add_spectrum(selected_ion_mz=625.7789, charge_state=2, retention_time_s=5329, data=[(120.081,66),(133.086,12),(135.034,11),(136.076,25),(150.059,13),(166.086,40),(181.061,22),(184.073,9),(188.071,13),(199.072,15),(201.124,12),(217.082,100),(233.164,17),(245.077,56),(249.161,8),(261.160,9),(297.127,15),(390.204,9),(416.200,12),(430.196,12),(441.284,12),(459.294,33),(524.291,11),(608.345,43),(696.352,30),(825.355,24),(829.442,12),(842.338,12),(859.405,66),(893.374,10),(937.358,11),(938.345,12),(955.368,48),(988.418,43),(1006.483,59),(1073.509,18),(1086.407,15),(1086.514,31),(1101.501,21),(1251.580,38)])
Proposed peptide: DEFYNRYIM - almost certain, 99%
Intensity explained: 44%
Bonds covered: 5 of 8
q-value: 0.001
Protein: Serine/threonine-protein phosphatase 4 regulatory subunit 3A (PPP4R3A, Q6IN85)
Position in protein: 567-575
Organism: Homo sapiens
Measured neutral mass: 1249.543 Da
Interpreted peaks:
120.08 imm F
136.08 imm Y
150.06 y1
217.08 a2
245.08 b2
696.35 y5
825.36 b6
988.42 b7
1006.48 y7
1073.51 a8
1101.50 b8

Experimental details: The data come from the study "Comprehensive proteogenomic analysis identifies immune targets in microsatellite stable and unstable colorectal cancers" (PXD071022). The specimen is from Homo sapiens. Experimental condition: material: primary tumor tissue (large intestine); clinical group: colorectal adenocarcinoma; extract: HLA class I peptides (W6/32 immunoprecipitation). Protease digestion: not performed. Data acquired on Orbitrap Ascend.